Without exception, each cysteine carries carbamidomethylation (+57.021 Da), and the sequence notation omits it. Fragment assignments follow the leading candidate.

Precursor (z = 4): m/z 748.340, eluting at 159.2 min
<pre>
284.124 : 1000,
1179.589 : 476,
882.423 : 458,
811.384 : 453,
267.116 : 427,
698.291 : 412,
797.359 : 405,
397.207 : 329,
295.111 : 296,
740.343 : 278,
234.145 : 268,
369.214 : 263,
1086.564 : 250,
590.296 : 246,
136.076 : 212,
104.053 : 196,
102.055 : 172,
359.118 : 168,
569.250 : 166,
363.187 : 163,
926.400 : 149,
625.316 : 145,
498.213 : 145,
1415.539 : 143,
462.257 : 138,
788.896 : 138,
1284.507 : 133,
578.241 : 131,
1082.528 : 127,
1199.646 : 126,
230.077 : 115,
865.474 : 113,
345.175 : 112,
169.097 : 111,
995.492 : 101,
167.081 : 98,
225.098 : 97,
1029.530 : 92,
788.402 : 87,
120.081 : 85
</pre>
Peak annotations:
int(PAD) 284.124
y11 1179.589
y8 882.423
y7 811.384
b6 698.291
b7 797.359
int(PADL) 397.207
y6 740.343
y2 234.145
int(PSLA) 369.214
y11^2 590.296
imm Y 136.076
imm M 104.053
imm E 102.055
int(END) 359.118
b5 569.250
y3 363.187
b8 926.400
y5 625.316
b4 498.213
b12 1415.539
y4 462.257
b11 1284.507
b10^2 578.241
y10 1082.528
int(ND) 230.077
y3-H2O 345.175
int(PA) 169.097
y9 995.492
b2 225.098
y15^2 788.402
Call: SHCLAEVENDEMPADLPSLAADYVESK
Posterior probability: 0.99
Other candidates: nothing close
PTMs: only the fixed ones
Elemental formula: C126H196N32O48S2
Explained intensity: 82%
Backbone bonds with an ion: 19 of 26
Neutral mass: 2989.331 Da

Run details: Sampled organism(s): Macaca mulatta. The sample: material: cerebrospinal fluid. Cleavage enzyme: trypsin. Mass spectrometer: Q Exactive. Fragmentation method: HCD.